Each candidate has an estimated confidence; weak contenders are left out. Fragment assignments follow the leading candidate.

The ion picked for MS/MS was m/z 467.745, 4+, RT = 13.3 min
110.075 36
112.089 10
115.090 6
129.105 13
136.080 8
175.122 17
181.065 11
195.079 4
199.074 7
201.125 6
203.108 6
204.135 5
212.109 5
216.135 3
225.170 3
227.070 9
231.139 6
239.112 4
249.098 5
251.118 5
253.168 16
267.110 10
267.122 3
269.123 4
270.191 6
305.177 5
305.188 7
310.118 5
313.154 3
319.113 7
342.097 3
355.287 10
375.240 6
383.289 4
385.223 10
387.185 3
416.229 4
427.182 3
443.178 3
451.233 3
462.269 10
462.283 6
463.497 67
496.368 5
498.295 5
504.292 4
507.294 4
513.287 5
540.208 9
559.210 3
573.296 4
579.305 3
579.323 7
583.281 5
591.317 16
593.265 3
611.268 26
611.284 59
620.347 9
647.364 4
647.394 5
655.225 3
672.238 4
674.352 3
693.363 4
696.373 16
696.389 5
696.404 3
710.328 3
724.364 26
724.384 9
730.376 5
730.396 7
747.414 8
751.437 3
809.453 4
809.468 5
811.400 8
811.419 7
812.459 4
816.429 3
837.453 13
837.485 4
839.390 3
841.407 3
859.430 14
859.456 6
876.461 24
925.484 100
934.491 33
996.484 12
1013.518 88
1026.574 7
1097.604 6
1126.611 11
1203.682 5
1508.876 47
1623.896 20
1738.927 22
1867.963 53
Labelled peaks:
175.122,y1
375.240,y3
462.269,y4
591.317,y5
747.414,y6
876.461,y7
1013.518,y8
1126.611,y9
620.347,y10^2
1508.876,y12
1623.896,y13
812.459,y13^2
1738.927,y14
270.191,y2-H2O
573.296,y5-H2O
730.376,y6-NH3
859.430,y7-NH3
996.484,y8-NH3
227.070,b2-H2O
342.097,b3-H2O
611.284,b5-H2O
724.364,b6-H2O
837.453,b7-H2O
463.497,p-NH3^4
934.491,p^2
1867.963,p
201.125,int. SI
239.112,int. HE-CO
249.098,int. HE-H2O
267.110,int. HE
385.223,int. DLR
496.368,int. LRLI
110.075,imm H
112.089,imm R-NH3
Possible peptides: {"EDDLRLIHERESSIR": 0.99}
Share of listed intensity explained: 59%
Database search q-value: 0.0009
Source protein: Syntaxin-7 (STX7, O15400)
Residues: 162-176
Protein's organism: Homo sapiens
Measured neutral mass: 1866.951 Da
Residues whose order the peaks leave open: L4-R5, S13-I14

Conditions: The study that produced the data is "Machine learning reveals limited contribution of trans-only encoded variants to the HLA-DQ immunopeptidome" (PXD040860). In terms of species, the sample is from Homo sapiens. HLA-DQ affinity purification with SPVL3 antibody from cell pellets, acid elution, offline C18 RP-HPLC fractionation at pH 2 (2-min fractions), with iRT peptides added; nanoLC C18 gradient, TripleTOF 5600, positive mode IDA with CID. Conditions of this sample: run type: fraction series; strain: IHW09100; material: HLA-homozygous B lymphoblastoid cells; medium: RPMI with 15% fetal bovine serum and sodium pyruvate; extract: HLA-DQ-bound peptides (SPVL3 antibody affinity eluate); fraction: RP-HPLC fraction 19. The samples were not digested with a protease. Acquired on TripleTOF 5600.